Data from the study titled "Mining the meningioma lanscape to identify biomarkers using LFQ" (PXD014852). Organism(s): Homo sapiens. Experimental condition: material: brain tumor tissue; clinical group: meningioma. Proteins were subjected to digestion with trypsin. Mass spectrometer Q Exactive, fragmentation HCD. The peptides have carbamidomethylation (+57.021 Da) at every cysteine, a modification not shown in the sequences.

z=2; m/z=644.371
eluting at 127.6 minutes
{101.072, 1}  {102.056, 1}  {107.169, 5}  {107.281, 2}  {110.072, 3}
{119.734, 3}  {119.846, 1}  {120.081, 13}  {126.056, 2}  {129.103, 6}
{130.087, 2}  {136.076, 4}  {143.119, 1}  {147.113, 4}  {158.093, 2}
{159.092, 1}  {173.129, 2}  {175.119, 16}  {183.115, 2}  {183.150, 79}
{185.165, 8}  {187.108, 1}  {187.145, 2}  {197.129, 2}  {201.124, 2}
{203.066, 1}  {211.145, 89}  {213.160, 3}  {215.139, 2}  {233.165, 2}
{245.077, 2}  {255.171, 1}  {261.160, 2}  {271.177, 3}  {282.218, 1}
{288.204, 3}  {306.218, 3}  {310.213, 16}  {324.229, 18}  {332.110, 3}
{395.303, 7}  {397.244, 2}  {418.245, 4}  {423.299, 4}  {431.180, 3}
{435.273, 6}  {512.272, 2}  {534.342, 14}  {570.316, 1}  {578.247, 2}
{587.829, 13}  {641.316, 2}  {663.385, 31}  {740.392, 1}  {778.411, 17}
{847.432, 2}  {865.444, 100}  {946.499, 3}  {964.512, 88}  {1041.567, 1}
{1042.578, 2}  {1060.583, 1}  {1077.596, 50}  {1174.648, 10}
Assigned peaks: y1 (175.119), y2 (288.204), y3 (435.273), y4 (534.342), y5 (663.385), y6 (778.411), y7 (865.444), y8 (964.512), y9 (1077.596), y10 (1174.648), y10++ (587.829), b2 (211.145), b3 (324.229), b4 (423.299), y1-NH3 (158.093), y2-NH3 (271.177), y3-NH3 (418.245), y7-H2O (847.432), y8-H2O (946.499), b3-H2O (306.218), a2 (183.150), a4 (395.303), int LV-CO (185.165), int VS (187.108), int SD (203.066), int LV (213.160), int FI-CO (233.165), int DE (245.077), int FI (261.160), int PLV (310.213), int SDE (332.110), int PLVS (397.244), int VSDE (431.180), int PLVSD (512.272), int PLVSDE (641.316), imm. E (102.056), imm. F (120.081)
Sequence: LPLVSDEVFIR, probability 0.99
PTMs: none | Calculated monoisotopic mass: 1286.7234 Da | Intensity explained: 91% | Bonds covered: 10 of 10 | Protein: Glycogen phosphorylase, brain form (PYGB, P11216) | Protein positions: 523-533 | Species: Homo sapiens | Neutral mass: 1286.727 Da | Peptide ends: one end was not made by the enzyme